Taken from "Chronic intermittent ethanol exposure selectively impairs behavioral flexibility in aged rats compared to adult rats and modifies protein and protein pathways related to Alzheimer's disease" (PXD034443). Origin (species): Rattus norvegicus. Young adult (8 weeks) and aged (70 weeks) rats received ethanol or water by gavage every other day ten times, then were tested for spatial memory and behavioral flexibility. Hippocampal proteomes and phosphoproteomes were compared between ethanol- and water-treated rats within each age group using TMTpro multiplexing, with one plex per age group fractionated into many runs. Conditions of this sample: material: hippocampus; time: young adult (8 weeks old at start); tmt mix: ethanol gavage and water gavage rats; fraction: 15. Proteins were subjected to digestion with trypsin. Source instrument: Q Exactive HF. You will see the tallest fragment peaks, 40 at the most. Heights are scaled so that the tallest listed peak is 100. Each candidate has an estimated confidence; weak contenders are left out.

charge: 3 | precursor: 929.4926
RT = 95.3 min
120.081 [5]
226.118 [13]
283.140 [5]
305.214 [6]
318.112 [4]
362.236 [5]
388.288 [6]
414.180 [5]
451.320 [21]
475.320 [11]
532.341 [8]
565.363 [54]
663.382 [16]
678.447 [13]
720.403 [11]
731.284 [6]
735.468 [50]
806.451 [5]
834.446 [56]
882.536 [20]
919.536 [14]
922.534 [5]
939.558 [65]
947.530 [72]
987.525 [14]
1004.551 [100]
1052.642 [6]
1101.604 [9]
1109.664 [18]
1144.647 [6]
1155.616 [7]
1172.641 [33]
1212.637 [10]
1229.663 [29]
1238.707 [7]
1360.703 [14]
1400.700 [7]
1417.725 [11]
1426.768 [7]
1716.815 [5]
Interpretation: [TMTpro]-GIGMGNLGPAGMGMEGIGFGINK[TMTpro]
Posterior probability: 99%
Modified residues: a TMTpro tag on the N-terminus and a TMTpro tag on K23 | Mass error: -0.5 ppm | Share of listed intensity explained: 98% | Cleavages seen: 22 of 22 | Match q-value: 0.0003 | Species: Rattus norvegicus | Measured neutral mass: 2785.456 Da | Order taken from the database: none
Ion assignments:
- 120.081: imm. F
- 226.118: int GPA
- 283.140: int GPAG
- 305.214: tag ion
- 318.112: int GME
- 362.236: b1
- 414.180: int PAGMG
- 451.320: y1
- 475.320: b2
- 532.341: b3
- 565.363: y2
- 663.382: b4
- 678.447: y3
- 720.403: b5
- 735.468: y4
- 806.451: a6
- 834.446: b6
- 882.536: y5
- 919.536: a7
- 922.534: y6-NH3
- 939.558: y6
- 947.530: b7
- 987.525: b8-NH3
- 1004.551: b8
- 1052.642: y7
- 1101.604: b9
- 1109.664: y8
- 1144.647: a10
- 1155.616: b10-NH3
- 1172.641: b10
- 1212.637: b11-NH3
- 1229.663: b11
- 1238.707: y9
- 1360.703: b12
- 1400.700: b13-NH3
- 1417.725: b13
- 1426.768: y11
- 1716.815: b16-H2O